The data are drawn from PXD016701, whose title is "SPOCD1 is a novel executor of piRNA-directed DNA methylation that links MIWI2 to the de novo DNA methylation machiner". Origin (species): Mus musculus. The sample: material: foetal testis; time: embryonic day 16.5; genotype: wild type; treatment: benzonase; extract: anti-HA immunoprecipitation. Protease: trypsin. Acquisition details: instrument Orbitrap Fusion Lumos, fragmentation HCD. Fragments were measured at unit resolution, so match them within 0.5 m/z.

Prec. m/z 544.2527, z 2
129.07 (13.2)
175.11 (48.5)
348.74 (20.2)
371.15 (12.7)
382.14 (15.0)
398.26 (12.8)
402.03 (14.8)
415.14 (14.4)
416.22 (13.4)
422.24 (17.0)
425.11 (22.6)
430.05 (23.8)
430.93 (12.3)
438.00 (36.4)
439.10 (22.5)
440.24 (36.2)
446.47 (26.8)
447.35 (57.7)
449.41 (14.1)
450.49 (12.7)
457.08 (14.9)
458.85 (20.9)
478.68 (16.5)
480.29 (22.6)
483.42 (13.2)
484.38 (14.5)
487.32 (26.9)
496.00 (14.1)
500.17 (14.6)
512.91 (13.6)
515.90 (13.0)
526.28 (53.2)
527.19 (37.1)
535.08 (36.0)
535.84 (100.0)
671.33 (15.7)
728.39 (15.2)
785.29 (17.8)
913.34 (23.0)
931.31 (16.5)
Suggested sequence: GGGGGGGGGGGRER, very strong
Modifications: none
Precursor mass error: -0.6 ppm
Share of listed intensity explained: 28%
Cleavages seen: 5 of 13
Measured neutral mass: 1086.491 Da
Identified fragments:
129.07 (13.2) ?
175.11 (48.5) y1
348.74 (20.2) ?
371.15 (12.7) ?
382.14 (15.0) b7-H2O
398.26 (12.8) ?
402.03 (14.8) ?
415.14 (14.4) ?
416.22 (13.4) ?
422.24 (17.0) ?
425.11 (22.6) ?
430.05 (23.8) ?
430.93 (12.3) ?
438.00 (36.4) ?
439.10 (22.5) ?
440.24 (36.2) ?
446.47 (26.8) ?
447.35 (57.7) ?
449.41 (14.1) ?
450.49 (12.7) ?
457.08 (14.9) b8
458.85 (20.9) y11++
478.68 (16.5) ?
480.29 (22.6) ?
483.42 (13.2) ?
484.38 (14.5) ?
487.32 (26.9) y12++
496.00 (14.1) ?
500.17 (14.6) y4-NH3
512.91 (13.6) ?
515.90 (13.0) y13++
526.28 (53.2) ?
527.19 (37.1) ?
535.08 (36.0) precursor-H2O++
535.84 (100.0) ?
671.33 (15.7) y7-NH3
728.39 (15.2) y8-NH3
785.29 (17.8) y9-NH3
913.34 (23.0) b13
931.31 (16.5) ?